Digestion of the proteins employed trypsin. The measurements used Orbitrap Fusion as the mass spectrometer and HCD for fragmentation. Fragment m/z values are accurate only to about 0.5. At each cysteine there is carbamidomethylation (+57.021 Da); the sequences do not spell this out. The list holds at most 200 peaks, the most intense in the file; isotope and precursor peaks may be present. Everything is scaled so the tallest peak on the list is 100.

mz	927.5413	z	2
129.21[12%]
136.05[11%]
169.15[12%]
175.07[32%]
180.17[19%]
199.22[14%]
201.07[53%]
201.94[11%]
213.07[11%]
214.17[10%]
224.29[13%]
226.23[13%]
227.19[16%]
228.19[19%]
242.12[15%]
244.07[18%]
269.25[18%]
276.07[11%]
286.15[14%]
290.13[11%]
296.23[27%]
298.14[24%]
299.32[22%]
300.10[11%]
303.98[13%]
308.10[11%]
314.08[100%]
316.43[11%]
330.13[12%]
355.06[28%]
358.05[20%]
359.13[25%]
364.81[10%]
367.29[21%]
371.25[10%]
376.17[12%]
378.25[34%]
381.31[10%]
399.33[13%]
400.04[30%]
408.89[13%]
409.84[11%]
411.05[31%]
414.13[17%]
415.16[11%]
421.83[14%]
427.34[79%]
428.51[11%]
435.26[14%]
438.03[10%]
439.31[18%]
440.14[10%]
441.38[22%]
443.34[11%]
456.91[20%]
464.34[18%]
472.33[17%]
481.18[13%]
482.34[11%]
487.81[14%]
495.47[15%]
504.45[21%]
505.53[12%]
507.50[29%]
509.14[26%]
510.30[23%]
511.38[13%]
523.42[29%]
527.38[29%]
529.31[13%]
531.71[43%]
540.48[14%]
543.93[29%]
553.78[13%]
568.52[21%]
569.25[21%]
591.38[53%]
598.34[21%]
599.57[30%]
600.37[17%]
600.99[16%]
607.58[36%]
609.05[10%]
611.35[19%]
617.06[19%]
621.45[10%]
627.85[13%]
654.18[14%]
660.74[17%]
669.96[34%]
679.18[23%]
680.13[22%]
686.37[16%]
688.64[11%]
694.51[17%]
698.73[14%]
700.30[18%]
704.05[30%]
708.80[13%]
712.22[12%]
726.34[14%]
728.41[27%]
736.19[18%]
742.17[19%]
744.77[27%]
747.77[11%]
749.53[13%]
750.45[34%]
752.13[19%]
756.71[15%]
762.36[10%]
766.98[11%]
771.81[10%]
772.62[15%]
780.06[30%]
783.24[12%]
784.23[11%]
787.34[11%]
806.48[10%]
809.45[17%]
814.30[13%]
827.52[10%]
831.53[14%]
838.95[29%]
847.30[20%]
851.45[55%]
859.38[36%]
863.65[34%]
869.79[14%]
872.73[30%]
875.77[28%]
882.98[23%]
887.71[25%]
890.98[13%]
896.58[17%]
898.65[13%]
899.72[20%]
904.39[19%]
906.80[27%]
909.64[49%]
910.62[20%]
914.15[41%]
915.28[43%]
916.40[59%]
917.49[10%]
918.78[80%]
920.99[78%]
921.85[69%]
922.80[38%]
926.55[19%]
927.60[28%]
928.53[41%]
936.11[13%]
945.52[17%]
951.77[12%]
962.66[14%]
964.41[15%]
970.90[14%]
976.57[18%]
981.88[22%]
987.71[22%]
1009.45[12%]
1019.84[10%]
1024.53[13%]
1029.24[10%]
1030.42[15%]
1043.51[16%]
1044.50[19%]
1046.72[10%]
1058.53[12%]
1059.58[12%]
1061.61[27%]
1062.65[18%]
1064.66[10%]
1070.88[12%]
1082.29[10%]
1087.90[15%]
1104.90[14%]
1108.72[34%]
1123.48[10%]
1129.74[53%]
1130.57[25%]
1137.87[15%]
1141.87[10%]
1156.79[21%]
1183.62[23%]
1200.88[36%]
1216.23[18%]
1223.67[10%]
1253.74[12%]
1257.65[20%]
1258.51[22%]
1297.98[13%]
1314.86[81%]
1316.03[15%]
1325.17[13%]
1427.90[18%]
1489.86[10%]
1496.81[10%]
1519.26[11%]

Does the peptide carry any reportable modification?
Modifications to report: none.

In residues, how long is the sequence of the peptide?
The peptide has 20 residues.

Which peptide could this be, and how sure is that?
SILIIGGAGGVGSIATQLAR, very high, 99%

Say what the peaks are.
175.07 → y1 +R
359.13 → y3 +LA
772.62 → y7
859.38 → y8 +S
916.40 → y9 +G
1129.74 → y12 +GGV
1200.88 → y13 +A
1257.65 → y14 +G
1314.86 → y15 +G
1427.90 → y16 +I
201.07 → b2 +SI
314.08 → b3 +L
427.34 → b4 +I
540.48 → b5 +I
228.19 → y2-H2O
296.23 → b3-H2O
286.15 → a3
399.33 → a4
918.78 → prec-H2O++
428.51 → b4 M+1
917.49 → y9 M+1
1130.57 → y12 M+1
1316.03 → y15 M+1